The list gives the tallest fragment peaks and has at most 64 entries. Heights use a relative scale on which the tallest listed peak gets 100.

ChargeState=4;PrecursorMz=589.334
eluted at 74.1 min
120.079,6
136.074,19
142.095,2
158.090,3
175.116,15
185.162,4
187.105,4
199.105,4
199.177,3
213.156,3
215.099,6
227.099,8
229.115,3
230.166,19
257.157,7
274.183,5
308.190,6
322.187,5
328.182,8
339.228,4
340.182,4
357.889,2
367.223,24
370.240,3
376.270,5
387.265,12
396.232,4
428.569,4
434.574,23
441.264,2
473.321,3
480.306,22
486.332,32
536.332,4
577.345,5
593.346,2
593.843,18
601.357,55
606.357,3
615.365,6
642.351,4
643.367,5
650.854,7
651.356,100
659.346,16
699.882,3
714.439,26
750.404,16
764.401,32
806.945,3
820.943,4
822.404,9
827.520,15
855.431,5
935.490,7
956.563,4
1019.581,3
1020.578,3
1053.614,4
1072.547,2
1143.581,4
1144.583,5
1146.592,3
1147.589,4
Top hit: [TMT6plex]-HLYAK[TMT6plex]DDPELIDVLVR (near certain, 99%)
Elemental formula: C102[13C]8H178N24[15N]2O30
Monoisotopic mass: 2353.3411 Da
Explained intensity: 82%
Backbone bonds with an ion: 14 of 15
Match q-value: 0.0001
Protein match: Superkiller complex protein 3 (Skic3, F8VPK0)
Protein's organism: Mus musculus
Matched peaks:
* 136.074 = immonium Y
* 158.090 = y1-NH3
* 175.116 = y1
* 185.162 = VL-CO internal
* 187.105 = DV-CO internal
* 199.105 = PE-CO internal
* 213.156 = VL internal
* 215.099 = DV internal
* 227.099 = PE internal
* 229.115 = ID internal
* 230.166 = intact tag
* 257.157 = y2-NH3
* 274.183 = y2
* 322.187 = b3²⁺
* 328.182 = IDV internal
* 339.228 = a1
* 340.182 = PEL internal
* 357.889 = b5³⁺
* 367.223 = b1
* 370.240 = y3-NH3
* 387.265 = y3
* 396.232 = b6³⁺
* 434.574 = b7³⁺
* 441.264 = LIDV internal
* 480.306 = b2
* 486.332 = y4
* 536.332 = b5²⁺
* 593.843 = b6²⁺
* 601.357 = y5
* 642.351 = b7-H2O²⁺
* 643.367 = b3
* 651.356 = b7²⁺
* 659.346 = AK[TMT6plex]DD internal
* 699.882 = b8²⁺
* 714.439 = y6
* 764.401 = b9²⁺
* 820.943 = b10²⁺
* 827.520 = y7
* 956.563 = y8
* 1053.614 = y9

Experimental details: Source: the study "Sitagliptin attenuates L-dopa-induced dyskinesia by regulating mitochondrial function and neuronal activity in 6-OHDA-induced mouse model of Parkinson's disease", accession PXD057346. This sample is of Mus musculus origin. Conditions of this sample: run type: fraction series; material: striatum; mixed conditions: vehicle + L-dopa and sitagliptin + L-dopa; fraction: fraction 01. The proteins were cleaved with trypsin. The mass spectrometer used was Orbitrap Exploris 240, with HCD as the fragmentation method.